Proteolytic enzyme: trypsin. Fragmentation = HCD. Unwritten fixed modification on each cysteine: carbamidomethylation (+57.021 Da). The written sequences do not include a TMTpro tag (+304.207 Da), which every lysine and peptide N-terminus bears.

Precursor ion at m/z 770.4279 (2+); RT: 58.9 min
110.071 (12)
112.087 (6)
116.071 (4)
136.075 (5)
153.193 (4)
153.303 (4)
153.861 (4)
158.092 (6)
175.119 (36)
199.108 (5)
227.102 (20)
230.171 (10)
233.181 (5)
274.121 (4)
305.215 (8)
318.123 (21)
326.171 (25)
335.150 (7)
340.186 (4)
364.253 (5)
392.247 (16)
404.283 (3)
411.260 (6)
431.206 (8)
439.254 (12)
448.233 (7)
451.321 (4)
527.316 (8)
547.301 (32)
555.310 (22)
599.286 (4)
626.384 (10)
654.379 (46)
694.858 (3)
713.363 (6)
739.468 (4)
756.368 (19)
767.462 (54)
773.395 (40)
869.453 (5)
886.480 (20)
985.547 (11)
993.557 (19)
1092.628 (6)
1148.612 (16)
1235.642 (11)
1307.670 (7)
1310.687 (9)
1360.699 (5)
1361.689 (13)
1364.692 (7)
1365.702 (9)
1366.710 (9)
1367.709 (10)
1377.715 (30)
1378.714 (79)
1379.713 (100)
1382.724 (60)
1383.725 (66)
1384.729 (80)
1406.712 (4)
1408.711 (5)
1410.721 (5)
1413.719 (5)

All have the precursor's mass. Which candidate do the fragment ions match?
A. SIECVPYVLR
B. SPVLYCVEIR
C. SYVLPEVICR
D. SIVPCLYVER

C = SYVLPEVICR. b and y ions matched: 3 for A, 3 for B, 14 for C and 4 for D.

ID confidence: 0.99
Fragment assignments: 767.462 [b4+]; 654.379 [b3+]; 773.395 [y6+]; 175.119 [y1+]; 547.301 [y4+]; 326.171 [int PEV]; 555.310 [b2+]; 318.123 [y2-NH3+]; 886.480 [y7+]; 756.368 [y6-NH3+]; 993.557 [b6+]; 1148.612 [y9+]; 392.247 [b1+]; 439.254 [int VLPE]; 985.547 [y8+]; 626.384 [a3+]; 527.316 [a2+]; 305.215 [whole tag]; 431.206 [y3-NH3+]; 335.150 [y2+]; 448.233 [y3+]; 158.092 [y1-NH3+]; 1092.628 [b7+]; 112.087 [Imm-R-NH3]; 364.253 [a1+]; 869.453 [y7-NH3+]; 136.075 [Imm-Y]; 739.468 [a4+]; 340.186 [int LPE]; 599.286 [int PEVIC]